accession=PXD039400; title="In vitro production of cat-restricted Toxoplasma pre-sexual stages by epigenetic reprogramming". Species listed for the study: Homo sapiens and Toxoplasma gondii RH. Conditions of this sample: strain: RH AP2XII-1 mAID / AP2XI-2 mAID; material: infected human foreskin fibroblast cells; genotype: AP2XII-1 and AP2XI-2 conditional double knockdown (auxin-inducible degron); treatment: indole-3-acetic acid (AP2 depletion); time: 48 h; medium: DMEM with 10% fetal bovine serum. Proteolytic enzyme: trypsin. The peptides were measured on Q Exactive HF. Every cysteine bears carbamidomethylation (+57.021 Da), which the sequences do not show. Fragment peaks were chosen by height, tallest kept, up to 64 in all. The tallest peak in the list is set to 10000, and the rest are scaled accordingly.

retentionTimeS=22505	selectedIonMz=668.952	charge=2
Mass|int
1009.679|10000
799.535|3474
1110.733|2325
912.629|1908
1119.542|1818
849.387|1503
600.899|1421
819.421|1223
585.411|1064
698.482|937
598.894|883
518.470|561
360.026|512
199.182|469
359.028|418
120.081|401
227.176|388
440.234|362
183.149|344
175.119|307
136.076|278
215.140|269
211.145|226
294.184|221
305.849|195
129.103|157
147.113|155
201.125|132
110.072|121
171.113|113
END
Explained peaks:
mz,ion
175.119,y1
585.411,y5
799.535,y7
912.629,y8
1009.679,y9
1110.733,y10
227.176,b2
199.182,a2
183.149,int PL-28
211.145,int PL
215.140,int LT
Possible sequences:
1. LLTPLTLLLLAR (confidence 0.99)
Formula: C64H117N15O15
Share of listed intensity explained: 65%
Cleavages seen: 6 of 11
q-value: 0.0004
Protein match: Uncharacterized protein (TGRH88_075540, A0A7J6K2R3)